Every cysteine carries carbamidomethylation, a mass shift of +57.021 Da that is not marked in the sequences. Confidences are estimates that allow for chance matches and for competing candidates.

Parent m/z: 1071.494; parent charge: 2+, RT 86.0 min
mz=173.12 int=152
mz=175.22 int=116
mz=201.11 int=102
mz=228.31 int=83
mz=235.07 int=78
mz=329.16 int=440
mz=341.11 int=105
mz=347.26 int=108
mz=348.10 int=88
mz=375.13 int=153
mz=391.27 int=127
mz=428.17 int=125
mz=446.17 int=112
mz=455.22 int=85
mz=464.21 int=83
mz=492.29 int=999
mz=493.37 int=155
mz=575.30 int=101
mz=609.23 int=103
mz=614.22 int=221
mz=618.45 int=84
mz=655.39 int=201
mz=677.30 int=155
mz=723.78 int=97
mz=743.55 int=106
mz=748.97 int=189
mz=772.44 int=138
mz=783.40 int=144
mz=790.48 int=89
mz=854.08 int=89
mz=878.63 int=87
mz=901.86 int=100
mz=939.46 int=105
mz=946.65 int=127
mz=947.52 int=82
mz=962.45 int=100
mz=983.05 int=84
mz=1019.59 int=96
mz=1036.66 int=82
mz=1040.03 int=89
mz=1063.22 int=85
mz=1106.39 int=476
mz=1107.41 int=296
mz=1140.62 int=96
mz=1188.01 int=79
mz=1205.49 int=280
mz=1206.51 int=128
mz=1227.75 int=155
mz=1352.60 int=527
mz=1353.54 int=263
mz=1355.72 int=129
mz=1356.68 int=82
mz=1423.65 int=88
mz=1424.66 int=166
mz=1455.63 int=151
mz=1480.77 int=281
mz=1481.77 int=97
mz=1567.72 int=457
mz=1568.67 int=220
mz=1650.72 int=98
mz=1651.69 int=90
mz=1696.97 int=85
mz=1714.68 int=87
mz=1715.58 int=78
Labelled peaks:
  175.22 y1
  492.29 y4
  655.39 y5
  783.40 y6
  1106.39 y8
  1205.49 y9
  1352.60 y10
  677.30 y10^2
  1423.65 y11
  1480.77 y12
  1567.72 y13
  1714.68 y14
  201.11 b2
  329.16 b3
  428.17 b4
  575.30 b5
  790.48 b8
  1036.66 b10
  1650.72 b14
  772.44 b8-H2O
  173.12 a2
  493.37 y4 iso1
  1107.41 y8 iso1
  1206.51 y9 iso1
  1353.54 y10 iso1
  1481.77 y12 iso1
  1568.67 y13 iso1
  1651.69 b14 iso1
  1715.58 y14 iso1
Candidate: SIQVM[+15.9949]SGAFVCYQYPGYR
ID confidence: very strong, 99%
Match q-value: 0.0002; Protein match: Crystallin, beta A1b (cryba1b, Q6DGY4); Residues the ladder does not order: S1-I2, C11-Y12, P15-Y17

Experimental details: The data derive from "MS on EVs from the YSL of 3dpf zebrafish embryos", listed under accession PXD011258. Taxonomy: Danio rerio. Recorded for this sample: material: extracellular vesicles. Digestion: trypsin. Peptides were fragmented with HCD and the spectra were recorded on LTQ Orbitrap. Fragment masses are of low resolution, good to about 0.5 m/z.